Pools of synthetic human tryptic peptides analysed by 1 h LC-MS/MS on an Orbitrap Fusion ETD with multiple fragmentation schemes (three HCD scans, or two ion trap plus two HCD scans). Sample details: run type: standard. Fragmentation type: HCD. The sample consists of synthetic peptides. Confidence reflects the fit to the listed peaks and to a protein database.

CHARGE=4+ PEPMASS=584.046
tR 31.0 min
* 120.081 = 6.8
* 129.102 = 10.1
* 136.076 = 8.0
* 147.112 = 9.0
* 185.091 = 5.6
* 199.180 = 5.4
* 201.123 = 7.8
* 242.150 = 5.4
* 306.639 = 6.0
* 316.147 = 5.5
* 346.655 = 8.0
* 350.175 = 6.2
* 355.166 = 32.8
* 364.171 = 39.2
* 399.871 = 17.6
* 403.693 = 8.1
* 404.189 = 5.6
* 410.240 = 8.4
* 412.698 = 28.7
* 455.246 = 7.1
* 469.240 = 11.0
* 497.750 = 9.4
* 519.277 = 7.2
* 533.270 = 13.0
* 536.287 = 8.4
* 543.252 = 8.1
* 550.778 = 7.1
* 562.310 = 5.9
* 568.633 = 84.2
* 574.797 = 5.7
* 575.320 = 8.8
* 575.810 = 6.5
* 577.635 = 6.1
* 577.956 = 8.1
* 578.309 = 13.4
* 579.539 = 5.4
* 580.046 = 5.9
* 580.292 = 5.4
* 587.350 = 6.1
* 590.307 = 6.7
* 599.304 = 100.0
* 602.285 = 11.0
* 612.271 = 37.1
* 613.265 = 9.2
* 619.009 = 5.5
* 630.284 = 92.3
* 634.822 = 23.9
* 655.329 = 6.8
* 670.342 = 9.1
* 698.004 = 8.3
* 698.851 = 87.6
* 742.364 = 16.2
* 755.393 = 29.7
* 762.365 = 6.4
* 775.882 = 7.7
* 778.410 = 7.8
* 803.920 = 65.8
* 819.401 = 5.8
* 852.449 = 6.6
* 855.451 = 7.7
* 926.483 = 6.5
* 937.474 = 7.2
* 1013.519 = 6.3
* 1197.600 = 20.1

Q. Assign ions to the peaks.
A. y1 +K at 147.112; y5 at 655.329; y6 +S at 742.364; y7 +L at 855.451; y8 +A at 926.483; y9 +S at 1013.519; y10(2+) +S at 550.778; y11 +P at 1197.600; y11(2+) at 599.304; y11(3+) at 399.871; y12(2+) +A at 634.822; y13(2+) +A at 670.342; y14(2+) +G at 698.851; y15(2+) +L at 755.393; y16(2+) +P at 803.920; y16(3+) at 536.287; y17(2+) +P at 852.449; y17(3+) at 568.633; b4 at 543.252; b5 +S at 630.284; b6(2+) +P at 364.171; b7(2+) +P at 412.698; b8 +L at 937.474; b8(2+) at 469.240; b9(2+) +G at 497.750; b10(2+) +A at 533.270; y1-H2O at 129.102; b5-H2O at 612.271; b5-H2O(2+) at 306.639; b6-H2O(2+) at 355.166; b7-H2O(2+) at 403.693; b7-NH3(2+) at 404.189; a5 at 602.285; p-H2O(4+) at 579.539; internal SP at 185.091; internal LS at 201.123; internal LGA at 242.150; internal PLGAA at 410.240

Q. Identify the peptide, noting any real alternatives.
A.
1) EREQSPPLGAAPSSALSHQGWK | 0.99